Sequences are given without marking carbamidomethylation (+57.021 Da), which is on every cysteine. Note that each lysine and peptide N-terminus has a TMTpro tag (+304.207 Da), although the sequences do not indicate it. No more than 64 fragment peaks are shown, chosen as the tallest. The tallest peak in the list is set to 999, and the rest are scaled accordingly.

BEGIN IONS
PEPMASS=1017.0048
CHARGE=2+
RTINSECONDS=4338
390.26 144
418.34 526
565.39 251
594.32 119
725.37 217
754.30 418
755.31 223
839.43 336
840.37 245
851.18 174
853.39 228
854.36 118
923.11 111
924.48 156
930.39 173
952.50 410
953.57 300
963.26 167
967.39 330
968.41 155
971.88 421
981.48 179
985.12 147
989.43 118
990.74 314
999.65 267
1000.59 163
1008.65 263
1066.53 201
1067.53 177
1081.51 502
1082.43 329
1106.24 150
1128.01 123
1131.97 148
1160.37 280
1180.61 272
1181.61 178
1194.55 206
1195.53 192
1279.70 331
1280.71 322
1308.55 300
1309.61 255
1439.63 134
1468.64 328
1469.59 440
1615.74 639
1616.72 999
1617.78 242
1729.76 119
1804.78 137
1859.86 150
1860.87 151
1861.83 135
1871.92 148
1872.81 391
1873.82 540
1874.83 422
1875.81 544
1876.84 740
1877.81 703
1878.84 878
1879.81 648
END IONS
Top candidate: LFCNINNVCNFASR
Conf.: 99%
Molecular formula: C81[13C]7H138N24[15N]2O25S2 | Calculated monoisotopic mass: 2031.9943 Da | Protein match: Collagen alpha-1(IV) chain (COL4A1, P02462) | Species: Homo sapiens | Measured neutral mass: 2031.995 Da
Marked peaks:
ion	m/z
a1	390.26
b1	418.34
b2	565.39
y5	594.32
b3	725.37
y6	754.30
y6 M+1	755.31
b4	839.43
y7	853.39
y7 M+1	854.36
a5	924.48
b5	952.50
b5 M+1	953.57
y8	967.39
y8 M+1	968.41
b6	1066.53
y9	1081.51
y9 M+1	1082.43
b7	1180.61
b7 M+1	1181.61
y10	1194.55
y10 M+1	1195.53
b8	1279.70
b8 M+1	1280.71
y11	1308.55
y11 M+1	1309.61
b9	1439.63
y12	1468.64
y13	1615.74

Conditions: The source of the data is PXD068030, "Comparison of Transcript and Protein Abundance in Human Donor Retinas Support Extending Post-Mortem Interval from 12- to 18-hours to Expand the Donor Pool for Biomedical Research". The biological source of the sample is Homo sapiens. The sample: material: retina (macular punch inferior to fovea); mixed in multiplex: post-mortem interval 12 h and 18 h, 7 donors; fraction: high pH fraction 33% acetonitrile. For digestion, trypsin was used. MS2 spectra: CID, acquired on Orbitrap Eclipse. The fragment scans are low resolution (about ±0.5 m/z).